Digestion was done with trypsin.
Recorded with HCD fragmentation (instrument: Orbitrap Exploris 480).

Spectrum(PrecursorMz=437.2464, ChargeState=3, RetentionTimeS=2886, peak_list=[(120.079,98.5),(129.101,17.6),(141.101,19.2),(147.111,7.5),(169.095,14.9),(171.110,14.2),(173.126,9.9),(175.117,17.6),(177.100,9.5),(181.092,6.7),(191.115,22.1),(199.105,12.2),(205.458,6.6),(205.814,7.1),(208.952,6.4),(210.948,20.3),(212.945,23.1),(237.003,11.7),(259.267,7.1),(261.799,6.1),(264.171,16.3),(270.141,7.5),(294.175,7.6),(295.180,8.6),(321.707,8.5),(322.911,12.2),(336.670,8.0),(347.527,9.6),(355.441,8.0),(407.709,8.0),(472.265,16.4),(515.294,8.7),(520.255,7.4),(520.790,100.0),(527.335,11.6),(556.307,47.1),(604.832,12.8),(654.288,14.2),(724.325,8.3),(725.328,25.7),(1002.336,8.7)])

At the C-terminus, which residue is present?
R = arginine.

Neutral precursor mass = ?
1308.717 Da, calculated as (m/z − 1.00728) × 3.

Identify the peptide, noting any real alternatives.
TPAPSTIDRPVR
Certainty: 0.99
Could also be: none in contention

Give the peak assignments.
171.110 (a2), 175.117 (y1), 181.092 (b2-H2O), 199.105 (b2), 264.171 (y4 2+), 270.141 (b3), 347.527 (y9 3+), 472.265 (y8 2+), 520.790 (y9 2+), 527.335 (y4), 556.307 (y10 2+), 604.832 (y11 2+)